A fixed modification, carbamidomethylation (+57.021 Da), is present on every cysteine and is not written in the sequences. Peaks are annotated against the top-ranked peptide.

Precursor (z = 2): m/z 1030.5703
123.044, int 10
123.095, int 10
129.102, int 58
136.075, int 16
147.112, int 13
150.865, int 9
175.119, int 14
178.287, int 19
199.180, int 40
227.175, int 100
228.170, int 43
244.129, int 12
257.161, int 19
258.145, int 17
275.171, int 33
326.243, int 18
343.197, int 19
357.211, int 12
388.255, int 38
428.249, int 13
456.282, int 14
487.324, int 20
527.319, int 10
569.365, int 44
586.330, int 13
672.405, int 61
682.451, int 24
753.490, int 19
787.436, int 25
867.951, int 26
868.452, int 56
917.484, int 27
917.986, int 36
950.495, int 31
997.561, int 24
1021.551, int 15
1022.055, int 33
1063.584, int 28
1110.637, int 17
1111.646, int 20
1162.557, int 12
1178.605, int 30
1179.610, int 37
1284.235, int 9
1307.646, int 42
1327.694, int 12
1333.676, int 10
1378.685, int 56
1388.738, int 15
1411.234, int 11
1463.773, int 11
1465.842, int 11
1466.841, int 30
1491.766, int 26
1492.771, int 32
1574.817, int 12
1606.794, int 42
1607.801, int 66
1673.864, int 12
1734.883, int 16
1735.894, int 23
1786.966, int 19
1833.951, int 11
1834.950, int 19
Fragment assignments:
227.175	b2
1607.801	y14 iso1
672.405	y6
129.102	y1-H2O
1378.685	y12
569.365	b5
228.170	internal VK
1606.794	y14
1307.646	y11
199.180	a2
388.255	y3
1179.610	y10 iso1
917.986	y16²⁺ iso1
275.171	y2
1022.055	parent-NH3²⁺
1492.771	y13 iso1
950.495	y8
1178.605	y10
1063.584	y9
917.484	y16²⁺
1491.766	y13
867.951	y15²⁺
787.436	y7
997.561	b9
682.451	b6
1735.894	y15 iso1
487.324	y4
1111.646	b10 iso1
753.490	b7
1834.950	y16 iso1
257.161	y2-H2O
343.197	internal VKD
326.243	b3
258.145	y2-NH3
1110.637	b10
136.075	immonium Y
1734.883	y15
1021.551	parent-H2O²⁺
1388.738	b12
456.282	internal IVKD
147.112	y1
428.249	internal KDLA
357.211	internal KDL
244.129	internal KD
1833.951	y16
Best candidate: IIVKDLAEDLYDGQVLQK
Confidence: 0.99
Mods: none | Molecular formula: C93H154N22O30 | Theoretical neutral mass: 2059.1201 Da | Precursor error: +2.9 ppm | Matched intensity: 82% | Bonds covered: 15 of 17 | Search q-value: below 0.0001 | Source protein: Alpha-parvin (PARVA, Q9NVD7) | Measured neutral mass: 2059.126 Da | Residues the ladder does not order: G13-Q14

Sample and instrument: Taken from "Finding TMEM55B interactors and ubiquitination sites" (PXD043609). Sample from Homo sapiens. The proteins had been digested by trypsin. The mass spectrometer used was Orbitrap Fusion Lumos, with HCD as the fragmentation method.